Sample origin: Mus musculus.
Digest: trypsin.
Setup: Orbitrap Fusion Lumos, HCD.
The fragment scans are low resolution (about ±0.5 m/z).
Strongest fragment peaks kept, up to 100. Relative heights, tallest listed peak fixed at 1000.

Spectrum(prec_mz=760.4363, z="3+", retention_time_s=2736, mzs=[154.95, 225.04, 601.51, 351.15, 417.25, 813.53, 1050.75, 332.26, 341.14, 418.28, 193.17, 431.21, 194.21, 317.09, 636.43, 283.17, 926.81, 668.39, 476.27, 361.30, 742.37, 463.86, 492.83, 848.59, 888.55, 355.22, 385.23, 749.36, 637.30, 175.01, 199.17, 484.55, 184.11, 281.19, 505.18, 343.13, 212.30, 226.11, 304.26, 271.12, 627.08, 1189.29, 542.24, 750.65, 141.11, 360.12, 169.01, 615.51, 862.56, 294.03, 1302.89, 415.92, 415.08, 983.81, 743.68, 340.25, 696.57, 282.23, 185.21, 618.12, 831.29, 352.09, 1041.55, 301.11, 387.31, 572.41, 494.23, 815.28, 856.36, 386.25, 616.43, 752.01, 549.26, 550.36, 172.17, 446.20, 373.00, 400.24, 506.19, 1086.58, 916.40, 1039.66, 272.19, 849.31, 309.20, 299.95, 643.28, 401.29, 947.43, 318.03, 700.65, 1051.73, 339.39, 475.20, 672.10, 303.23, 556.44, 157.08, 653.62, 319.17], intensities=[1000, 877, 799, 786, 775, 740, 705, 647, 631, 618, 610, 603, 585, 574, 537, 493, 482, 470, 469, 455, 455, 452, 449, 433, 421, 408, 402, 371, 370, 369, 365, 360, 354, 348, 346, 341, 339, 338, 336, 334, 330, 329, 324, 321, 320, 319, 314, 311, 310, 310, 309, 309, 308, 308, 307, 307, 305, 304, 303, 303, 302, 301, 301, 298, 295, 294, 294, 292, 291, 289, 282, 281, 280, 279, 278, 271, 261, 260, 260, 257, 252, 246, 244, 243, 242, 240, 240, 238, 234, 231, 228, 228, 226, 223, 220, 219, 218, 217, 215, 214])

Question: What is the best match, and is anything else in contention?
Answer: ALM(+15.99)VVAVLLGFVAMVLSVVGM(+15.99)K [99%]

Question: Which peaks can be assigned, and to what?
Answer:
y2 294.03
y3 351.15
y5 549.26
y6 636.43
y7 749.36
y8 848.59
y10 1050.75
b3 332.26
b4 431.21
b6 601.51
b7 700.65
b8 813.53
b9 926.81
b10 983.81
b12 2+ 615.51
a2 157.08
a3 304.26
y10 iso1 1051.73